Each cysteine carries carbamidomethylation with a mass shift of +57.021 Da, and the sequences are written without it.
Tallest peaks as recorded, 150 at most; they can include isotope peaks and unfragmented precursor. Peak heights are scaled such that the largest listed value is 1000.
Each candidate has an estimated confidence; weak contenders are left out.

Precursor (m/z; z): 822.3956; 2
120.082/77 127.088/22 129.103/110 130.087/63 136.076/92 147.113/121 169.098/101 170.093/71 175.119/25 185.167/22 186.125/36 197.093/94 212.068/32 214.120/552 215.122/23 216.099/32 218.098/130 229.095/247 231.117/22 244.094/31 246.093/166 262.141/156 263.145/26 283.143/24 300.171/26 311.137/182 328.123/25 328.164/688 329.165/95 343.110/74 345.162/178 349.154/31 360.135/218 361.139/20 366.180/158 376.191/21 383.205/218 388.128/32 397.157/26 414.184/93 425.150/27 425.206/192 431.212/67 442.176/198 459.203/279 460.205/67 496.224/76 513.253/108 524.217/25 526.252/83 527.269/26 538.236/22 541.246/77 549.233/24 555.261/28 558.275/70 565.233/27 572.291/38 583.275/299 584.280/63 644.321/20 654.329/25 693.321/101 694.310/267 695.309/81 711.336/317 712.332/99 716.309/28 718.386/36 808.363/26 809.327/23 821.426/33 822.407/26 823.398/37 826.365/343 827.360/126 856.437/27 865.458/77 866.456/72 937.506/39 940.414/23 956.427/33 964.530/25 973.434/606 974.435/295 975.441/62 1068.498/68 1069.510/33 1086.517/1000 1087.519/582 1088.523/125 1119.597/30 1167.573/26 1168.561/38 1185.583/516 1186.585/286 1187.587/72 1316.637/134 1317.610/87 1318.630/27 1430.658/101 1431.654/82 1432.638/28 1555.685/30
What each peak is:
147.113 y1 +K
262.141 y2 +D
425.206 y3 +Y
526.252 y4 +T
583.275 y5 +G
711.336 y6 +Q
826.365 y7 +D
973.434 y8 +F
1086.517 y9 +L
1185.583 y10 +V
1316.637 y11 +M
1430.658 y12 +N
214.120 b2 +VN
328.164 b3 +N
459.203 b4 +M
558.275 b5 +V
129.103 y1-H2O
130.087 y1-NH3
693.321 y6-H2O
694.310 y6-NH3
809.327 y7-NH3
1068.498 y9-H2O
1167.573 y10-H2O
1168.561 y10-NH3
197.093 b2-NH3
311.137 b3-NH3
442.176 b4-NH3
541.246 b5-NH3
654.329 b6-NH3
186.125 a2
300.171 a3
431.212 a4
216.099 int DQ-CO
218.098 int NM-CO
229.095 int NN
231.117 int MV
244.094 int DQ
246.093 int NM
345.162 int NMV
360.135 int NNM
376.191 int LFD
120.082 imm. F
136.076 imm. Y
215.122 b2 iso1
263.145 y2 iso1
329.165 b3 iso1
361.139 int NNM iso1
460.205 b4 iso1
584.280 y5 iso1
695.309 y6-NH3 iso1
974.435 y8 iso1
975.441 y8 iso2
1069.510 y9-H2O iso1
1087.519 y9 iso1
1088.523 y9 iso2
1186.585 y10 iso1
1187.587 y10 iso2
1431.654 y12 iso1
Candidate peptides:
1) VNNMVLFDQGTYDK, 99%
PTMs: none
Precursor mass error: +6.4 ppm
Explained intensity: 81%
Bond coverage: 12 of 13
Neutral mass: 1642.777 Da
Order taken from the database: V1-N2

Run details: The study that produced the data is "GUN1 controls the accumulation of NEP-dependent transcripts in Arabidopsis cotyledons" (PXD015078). Source organism: Arabidopsis thaliana. Recorded for this sample: strain: Col-0; genotype: wild type; material: seedlings (cotyledons); treatment: lincomycin; time: 6 days after sowing; extract: soluble protein fraction. Protein digestion was performed with trypsin. Run on Q Exactive.